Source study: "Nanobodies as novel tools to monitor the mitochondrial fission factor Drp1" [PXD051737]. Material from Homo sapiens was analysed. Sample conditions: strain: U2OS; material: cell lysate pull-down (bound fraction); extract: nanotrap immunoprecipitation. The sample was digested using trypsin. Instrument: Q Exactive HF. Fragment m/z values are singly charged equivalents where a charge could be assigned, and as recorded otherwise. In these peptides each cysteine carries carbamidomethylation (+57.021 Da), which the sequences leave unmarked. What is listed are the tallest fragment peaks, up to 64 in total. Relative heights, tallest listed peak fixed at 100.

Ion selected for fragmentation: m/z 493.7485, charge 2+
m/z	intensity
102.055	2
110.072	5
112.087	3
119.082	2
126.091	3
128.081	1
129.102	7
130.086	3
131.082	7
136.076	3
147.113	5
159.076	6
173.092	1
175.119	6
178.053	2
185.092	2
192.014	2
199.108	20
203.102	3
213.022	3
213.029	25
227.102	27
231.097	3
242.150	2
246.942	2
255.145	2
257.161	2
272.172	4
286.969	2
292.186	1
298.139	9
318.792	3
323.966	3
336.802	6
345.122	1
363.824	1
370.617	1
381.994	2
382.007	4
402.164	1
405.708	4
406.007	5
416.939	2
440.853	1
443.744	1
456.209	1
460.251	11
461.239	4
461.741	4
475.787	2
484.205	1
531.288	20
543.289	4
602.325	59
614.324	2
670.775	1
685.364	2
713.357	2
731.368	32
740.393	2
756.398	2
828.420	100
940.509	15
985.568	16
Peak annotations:
  175.119 y1 +R
  272.172 y2 +P
  460.251 y4 +ST
  531.288 y5 +A
  602.325 y6 +A
  731.368 y7 +E
  828.420 y8 +P
  159.076 b2 +AS
  456.209 b5 +PEA
  255.145 y2-NH3
  713.357 y7-H2O
  405.708 y8-H2O++
  131.082 a2
  185.092 int SP
  199.108 int TP
  227.102 int PE
  298.139 int PEA
  102.055 imm E
  112.087 imm R-NH3
What it could be: {"ASPEAASTPR": "almost certain"}
PTMs: none; Elemental formula: C40H67N13O16; Error: -0.4 ppm; Cleavages seen: 7 of 9; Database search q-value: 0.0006; Source protein: Protein PML (PML, P29590); Protein positions: 402-411; Neutral mass: 985.482 Da; Order taken from the database: A1-S2, S7-T8